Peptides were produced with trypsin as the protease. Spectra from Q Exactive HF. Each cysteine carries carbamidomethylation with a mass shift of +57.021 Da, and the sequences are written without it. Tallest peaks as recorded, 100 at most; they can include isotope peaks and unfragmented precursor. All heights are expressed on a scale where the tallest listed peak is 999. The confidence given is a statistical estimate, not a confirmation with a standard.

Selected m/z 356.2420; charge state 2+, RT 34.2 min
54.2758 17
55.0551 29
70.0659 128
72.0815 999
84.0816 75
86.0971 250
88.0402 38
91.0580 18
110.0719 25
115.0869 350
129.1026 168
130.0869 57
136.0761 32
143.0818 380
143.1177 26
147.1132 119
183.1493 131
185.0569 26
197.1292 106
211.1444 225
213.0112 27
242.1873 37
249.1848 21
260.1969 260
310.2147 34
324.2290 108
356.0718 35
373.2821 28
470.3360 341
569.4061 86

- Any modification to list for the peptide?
  The answer is no.

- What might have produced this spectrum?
  AAVPILK, 98%

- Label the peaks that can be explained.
  72.0815 -> imm V; 143.0818 -> b2; 115.0869 -> a2; 470.3360 -> y4; 260.1969 -> y2; 86.0971 -> imm L/I; 211.1444 -> int PI; 129.1026 -> y1-H2O; 183.1493 -> int PI-CO; 70.0659 -> imm P; 147.1132 -> y1; 324.2290 -> int PIL; 197.1292 -> int VP; 569.4061 -> y5; 84.0816 -> imm K-NH3; 130.0869 -> y1-NH3; 242.1873 -> y2-H2O; 310.2147 -> int VPI; 373.2821 -> y3